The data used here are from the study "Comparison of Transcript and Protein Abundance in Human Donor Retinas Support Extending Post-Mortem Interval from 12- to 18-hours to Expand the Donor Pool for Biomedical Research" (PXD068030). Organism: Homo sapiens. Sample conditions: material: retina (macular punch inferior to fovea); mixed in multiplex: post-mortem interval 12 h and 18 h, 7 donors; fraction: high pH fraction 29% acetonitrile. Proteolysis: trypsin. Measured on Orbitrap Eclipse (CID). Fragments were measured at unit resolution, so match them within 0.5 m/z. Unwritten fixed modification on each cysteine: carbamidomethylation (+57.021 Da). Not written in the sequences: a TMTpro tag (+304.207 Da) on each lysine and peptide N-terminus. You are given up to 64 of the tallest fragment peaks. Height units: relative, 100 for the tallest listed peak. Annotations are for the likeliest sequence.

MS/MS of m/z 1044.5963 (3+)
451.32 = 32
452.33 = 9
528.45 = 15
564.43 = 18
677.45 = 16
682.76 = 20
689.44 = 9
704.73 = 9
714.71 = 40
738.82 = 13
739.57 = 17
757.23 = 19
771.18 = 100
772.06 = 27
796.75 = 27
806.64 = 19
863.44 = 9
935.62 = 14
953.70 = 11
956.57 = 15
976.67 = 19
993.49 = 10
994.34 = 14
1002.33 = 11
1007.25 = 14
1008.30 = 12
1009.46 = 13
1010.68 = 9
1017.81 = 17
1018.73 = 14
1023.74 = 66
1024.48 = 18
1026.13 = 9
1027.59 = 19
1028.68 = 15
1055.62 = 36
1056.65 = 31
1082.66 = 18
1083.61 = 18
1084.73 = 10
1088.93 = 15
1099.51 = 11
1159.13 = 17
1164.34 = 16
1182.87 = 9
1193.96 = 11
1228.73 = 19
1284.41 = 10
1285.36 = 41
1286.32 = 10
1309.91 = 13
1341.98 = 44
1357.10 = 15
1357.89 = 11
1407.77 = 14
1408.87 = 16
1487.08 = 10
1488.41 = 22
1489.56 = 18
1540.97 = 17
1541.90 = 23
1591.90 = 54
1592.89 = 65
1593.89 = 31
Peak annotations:
ion	m/z
y1	451.32
y1 isotope	452.33
b7^2+	528.45
y2	564.43
y3	677.45
b3	689.44
b10^2+	714.71
b11^2+	771.18
y11^2+	796.75
y4	806.64
y5	935.62
b6	956.57
b7	1055.62
y6	1082.66
y16^2+	1088.93
y21^2+	1357.10
y9	1407.77
b11	1540.97
y11	1591.90
y11 isotope	1592.89
Top candidate: DRIPGIVPM(+15.99)QIPSPEVFEELIK
Probability: 99%
Modifications: oxidation on M9
Elemental formula: C131[13C]14H237N29[15N]4O40S
Calculated mass: 3130.7597 Da
Error: +2.3 ppm
Protein match: Retinol-binding protein 3 (RBP3, P10745)
Residues: 1009-1030
Measured neutral mass: 3130.767 Da
Order not shown by the fragments: R2-I3, P4-I6, P8-Q10, P12-S13, P14-V16